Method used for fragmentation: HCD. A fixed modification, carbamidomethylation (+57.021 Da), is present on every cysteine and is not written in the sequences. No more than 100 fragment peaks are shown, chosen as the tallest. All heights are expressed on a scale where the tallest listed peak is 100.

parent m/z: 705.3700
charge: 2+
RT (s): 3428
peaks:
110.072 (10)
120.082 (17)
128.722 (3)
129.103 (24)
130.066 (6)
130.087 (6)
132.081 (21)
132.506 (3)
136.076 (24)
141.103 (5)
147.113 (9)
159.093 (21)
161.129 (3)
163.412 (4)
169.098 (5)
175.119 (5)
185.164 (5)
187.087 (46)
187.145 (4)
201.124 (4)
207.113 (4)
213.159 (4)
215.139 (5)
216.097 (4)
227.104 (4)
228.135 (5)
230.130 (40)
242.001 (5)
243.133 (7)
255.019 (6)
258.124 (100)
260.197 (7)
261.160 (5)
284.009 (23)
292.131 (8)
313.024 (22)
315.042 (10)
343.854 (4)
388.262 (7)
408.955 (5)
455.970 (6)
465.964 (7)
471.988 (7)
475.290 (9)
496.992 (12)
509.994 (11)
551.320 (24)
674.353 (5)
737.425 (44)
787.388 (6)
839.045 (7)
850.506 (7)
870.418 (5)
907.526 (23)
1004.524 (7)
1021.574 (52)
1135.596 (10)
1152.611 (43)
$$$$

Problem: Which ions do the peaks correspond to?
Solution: y1-H2O at 129.103 | y1-NH3 at 130.087 | imm. Y at 136.076 | y1 at 147.113 | imm. W at 159.093 | internal-LS at 201.124 | a2 at 230.130 | b2 at 258.124 | y2 at 260.197 | internal-YQ at 292.131 | y4 at 551.320 | y6 at 737.425 | y7 at 850.506 | y8 at 907.526 | y9 at 1021.574 | y10 at 1152.611

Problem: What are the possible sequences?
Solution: AWMNGLSVYQIK (99%)

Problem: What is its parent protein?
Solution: Cytoplasmic dynein 1 heavy chain 1 (DYNC1H1, Q14204), residues 2951 to 2962.